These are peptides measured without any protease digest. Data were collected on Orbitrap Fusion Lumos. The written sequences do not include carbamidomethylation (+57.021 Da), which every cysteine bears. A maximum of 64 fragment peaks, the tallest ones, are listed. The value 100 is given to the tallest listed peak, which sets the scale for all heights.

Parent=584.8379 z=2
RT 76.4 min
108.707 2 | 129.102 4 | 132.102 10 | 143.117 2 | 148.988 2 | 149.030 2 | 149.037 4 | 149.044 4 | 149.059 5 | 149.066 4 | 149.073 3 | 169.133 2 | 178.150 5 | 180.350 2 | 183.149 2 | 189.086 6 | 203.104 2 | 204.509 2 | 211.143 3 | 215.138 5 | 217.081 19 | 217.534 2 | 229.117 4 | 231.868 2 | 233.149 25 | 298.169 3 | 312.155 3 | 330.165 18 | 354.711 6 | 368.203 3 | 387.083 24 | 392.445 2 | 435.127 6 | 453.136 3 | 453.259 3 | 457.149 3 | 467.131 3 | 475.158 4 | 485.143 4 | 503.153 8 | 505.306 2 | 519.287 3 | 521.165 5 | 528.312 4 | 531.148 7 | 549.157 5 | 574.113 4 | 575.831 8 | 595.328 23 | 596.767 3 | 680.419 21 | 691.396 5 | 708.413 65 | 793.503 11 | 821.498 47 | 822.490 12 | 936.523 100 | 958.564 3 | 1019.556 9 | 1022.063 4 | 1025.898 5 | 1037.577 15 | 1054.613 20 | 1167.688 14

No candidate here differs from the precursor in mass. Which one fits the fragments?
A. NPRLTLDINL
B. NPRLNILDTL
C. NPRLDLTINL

Choice B (NPRLNILDTL).

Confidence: 0.99
Peak annotations: 936.52 b8; 708.41 b6; 821.50 b7; 233.15 y2; 595.33 b5; 680.42 a6; 1054.61 y9; 217.08 int(DT); 330.17 y3-H2O; 1037.58 b9; 793.50 a7; 132.10 y1; 1019.56 b9-H2O; 575.83 prec-H2O++; 354.71 b6++; 189.09 int(DT-CO); 215.14 y2-H2O; 229.12 int(LD); 298.17 b5++; 368.20 b3; 519.29 b9++